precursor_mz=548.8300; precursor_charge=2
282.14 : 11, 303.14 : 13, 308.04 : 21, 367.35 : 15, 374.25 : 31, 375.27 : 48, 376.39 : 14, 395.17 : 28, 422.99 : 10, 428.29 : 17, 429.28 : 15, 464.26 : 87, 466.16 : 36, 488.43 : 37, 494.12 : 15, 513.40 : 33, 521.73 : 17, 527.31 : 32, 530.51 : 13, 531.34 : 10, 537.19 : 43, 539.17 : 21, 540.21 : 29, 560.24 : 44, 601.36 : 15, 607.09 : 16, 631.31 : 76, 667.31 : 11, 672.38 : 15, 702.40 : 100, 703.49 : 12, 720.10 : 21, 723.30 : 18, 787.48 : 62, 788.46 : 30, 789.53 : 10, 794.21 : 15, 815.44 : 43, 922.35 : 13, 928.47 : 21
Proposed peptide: APLLAAWAQR
Chance of being right: 99%
Other possibilities: none close
Formula: C51H81N15O12
Monoisotopic mass: 1095.6189 Da
Error: +24.2 ppm
Matched intensity: 49%
Cleavages seen: 9 of 9
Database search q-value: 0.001
Organism: Oryza sativa
Annotation: 702.40 -> y6; 631.31 -> y5; 560.24 -> y4; 537.19 -> b6; 815.44 -> y7; 466.16 -> b5; 513.40 -> y9(2+); 374.25 -> y3; 395.17 -> b4; 928.47 -> y8; 723.30 -> b7; 794.21 -> b8; 367.35 -> a4; 303.14 -> y2; 922.35 -> b9; 703.49 -> y6 M+1; 282.14 -> b3

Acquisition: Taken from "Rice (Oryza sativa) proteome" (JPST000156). The sample comes from Oryza sativa. The sample: material: undifferentiated cultured cells; extract: tryptic digest; fraction: SCX fraction 5. The proteins were cleaved with trypsin. The instrument in this experiment was LTQ Orbitrap. Fragment tolerance: 0.5 m/z.